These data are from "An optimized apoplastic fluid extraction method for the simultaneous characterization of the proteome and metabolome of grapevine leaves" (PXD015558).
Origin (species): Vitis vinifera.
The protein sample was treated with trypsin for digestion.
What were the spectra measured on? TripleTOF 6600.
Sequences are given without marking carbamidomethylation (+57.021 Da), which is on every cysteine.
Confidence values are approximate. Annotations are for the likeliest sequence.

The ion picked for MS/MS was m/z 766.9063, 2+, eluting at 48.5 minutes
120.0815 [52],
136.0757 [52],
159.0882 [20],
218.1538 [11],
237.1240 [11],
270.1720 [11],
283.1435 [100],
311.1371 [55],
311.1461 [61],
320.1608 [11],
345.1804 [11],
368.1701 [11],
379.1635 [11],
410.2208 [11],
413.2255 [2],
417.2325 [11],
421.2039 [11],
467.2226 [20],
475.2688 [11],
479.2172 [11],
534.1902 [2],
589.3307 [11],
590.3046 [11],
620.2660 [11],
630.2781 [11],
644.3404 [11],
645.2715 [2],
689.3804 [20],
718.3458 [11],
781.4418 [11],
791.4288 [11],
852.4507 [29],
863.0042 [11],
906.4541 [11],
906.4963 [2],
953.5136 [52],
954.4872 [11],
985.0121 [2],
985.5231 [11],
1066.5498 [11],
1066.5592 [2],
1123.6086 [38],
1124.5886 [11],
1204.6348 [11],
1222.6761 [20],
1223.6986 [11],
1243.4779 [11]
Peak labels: 218.15 = y2 +AK | 475.27 = y5 +SAV | 590.30 = y6 +D | 689.38 = y7 +V | 852.45 = y8 +Y | 953.51 = y9 +T | 1066.56 = y10 +I | 1123.61 = y11 +G | 1222.68 = y12 +V | 311.14 = b2 +FY | 410.22 = b3 +V | 467.22 = b4 +G | 1204.63 = y12-18 | 283.14 = a2 | 320.16 = int YVG | 479.22 = int TYVD | 120.08 = imm F | 136.08 = imm Y | 1223.70 = y12 M+1
Possible identities:
* FYVGITYVDSAVAK (99%)
PTMs: none; Formula: C73H109N15O21; Monoisotopic mass: 1531.7922 Da; Error: +3.8 ppm; Explained intensity: 63%; Backbone bonds with an ion: 9 of 13; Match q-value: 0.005; Peptide ends: one end was not made by the enzyme